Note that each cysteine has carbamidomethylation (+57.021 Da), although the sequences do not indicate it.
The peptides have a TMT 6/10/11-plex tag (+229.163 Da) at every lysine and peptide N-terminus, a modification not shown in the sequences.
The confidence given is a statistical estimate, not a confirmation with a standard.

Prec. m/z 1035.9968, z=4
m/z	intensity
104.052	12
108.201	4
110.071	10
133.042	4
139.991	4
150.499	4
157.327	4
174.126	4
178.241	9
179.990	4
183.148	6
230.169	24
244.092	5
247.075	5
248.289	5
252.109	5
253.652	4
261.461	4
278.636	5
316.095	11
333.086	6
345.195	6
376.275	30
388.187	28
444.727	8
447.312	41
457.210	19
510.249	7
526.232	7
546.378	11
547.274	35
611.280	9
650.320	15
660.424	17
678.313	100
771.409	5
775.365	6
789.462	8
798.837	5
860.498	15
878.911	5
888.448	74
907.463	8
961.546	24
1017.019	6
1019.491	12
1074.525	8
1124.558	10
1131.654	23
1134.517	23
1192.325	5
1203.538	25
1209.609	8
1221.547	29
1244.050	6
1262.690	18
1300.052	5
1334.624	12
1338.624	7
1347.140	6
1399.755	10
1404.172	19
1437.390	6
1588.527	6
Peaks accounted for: y(1) +K 376.275, y(2) +A 447.312, y(3) +V 546.378, y(4) +N 660.424, y(5) +E 789.462, y(6) +A 860.498, y(7) +T 961.546, y(9) +GI 1131.654, y(10) +M 1262.690, y(11) +H 1399.755, y(14)(2+) +HNY 907.463, y(18)(2+) 1124.558, y(20)(2+) +GL 1209.609, y(22)(2+) +CD 1347.140, b(3) +MGE 547.274, b(4) +M 678.313, b(5) +P 775.365, b(6) +L 888.448, b(7) +M 1019.491, b(8) +D 1134.517, b(9) +S 1221.547, b(10) +I 1334.624, y(22)-NH3(2+) 1338.624, b(9)-H2O 1203.538, a(4) 650.320, int(EN) 244.092, int(MD) 247.075, int(HN) 252.109, int(CDG) 333.086, int(PLMD) 457.210, imm. M 104.052, imm. H 110.071, imm. C(cam) 133.042, tag ion 230.169
Best hit: MGEMPLMDSILCDGLTDAFHNYHMGITAENVAK with an M+1 precursor (0.35); alternatively MGEMPLMDSILCDGLTDAFHN(+0.98)YHMGITAENVAK (0.30); alternatively something else (0.35)
The extra dalton could be deamidation or an isotope peak.

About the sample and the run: The sample under study is from Felis catus. Sample details: material: kidney cortex. Cleaved with trypsin. The peptides were measured on Orbitrap Fusion Lumos.